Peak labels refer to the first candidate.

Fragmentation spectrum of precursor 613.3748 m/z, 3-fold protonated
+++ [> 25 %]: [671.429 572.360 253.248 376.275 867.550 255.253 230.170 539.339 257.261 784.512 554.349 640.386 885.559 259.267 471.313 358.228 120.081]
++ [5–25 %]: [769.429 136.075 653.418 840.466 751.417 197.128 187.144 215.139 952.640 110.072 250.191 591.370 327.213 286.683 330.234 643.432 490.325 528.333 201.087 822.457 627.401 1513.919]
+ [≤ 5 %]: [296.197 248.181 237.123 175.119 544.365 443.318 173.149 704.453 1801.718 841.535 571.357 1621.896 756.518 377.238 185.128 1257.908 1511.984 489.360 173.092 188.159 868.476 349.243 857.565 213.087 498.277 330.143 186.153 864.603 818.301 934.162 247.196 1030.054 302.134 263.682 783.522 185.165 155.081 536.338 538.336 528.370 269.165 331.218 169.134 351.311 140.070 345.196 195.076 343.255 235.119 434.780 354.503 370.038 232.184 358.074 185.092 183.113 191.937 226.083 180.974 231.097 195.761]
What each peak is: y1 +K(tmt) 376.275, y2 +Y 539.339, y3 +T 640.386, y4 +E 769.429, y5 +A 840.466, b1 +(tmt)-Q 358.228, b2 +L 471.313, b3 +T 572.360, b4 +V 671.429, b5 +L 784.512, b6 +T 885.559, y4-18 751.417, y5-18 822.457, b3-18 554.349, b4-18 653.418, b6-18 867.550, a1 330.234, a2 443.318, a3 544.365, a4 643.432, a5 756.518, a6 857.565, int(AE-28) 173.092, int(LA) 185.128, int(LT-28) 187.144, int(LT-18) 197.128, int(AE) 201.087, int(ET-18) 213.087, int(LT) 215.139, int(ET) 231.097, int(AET) 302.134, imm(Y) 136.075, cleaved tag 230.170
Plausible peptides:
- (tmt)-QLTVLTLAETYK(tmt): high, 99%
Modifications: a TMT 6/10/11-plex tag on the N-terminus and a TMT 6/10/11-plex tag on K12; Chemical formula: C79[13C]8H146N16[15N]2O24; Precursor error: +3.2 ppm; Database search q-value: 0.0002; Protein match: COP9 signalosome complex subunit 7 (KIW84_033278, A0A9D4XY34); Species: Pisum sativum

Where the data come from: The sample comes from Lathyrus oleraceus subsp. oleraceus. Recorded for this sample: material: seed protein isolate. enzyme=trypsin. Which instrument? Q Exactive.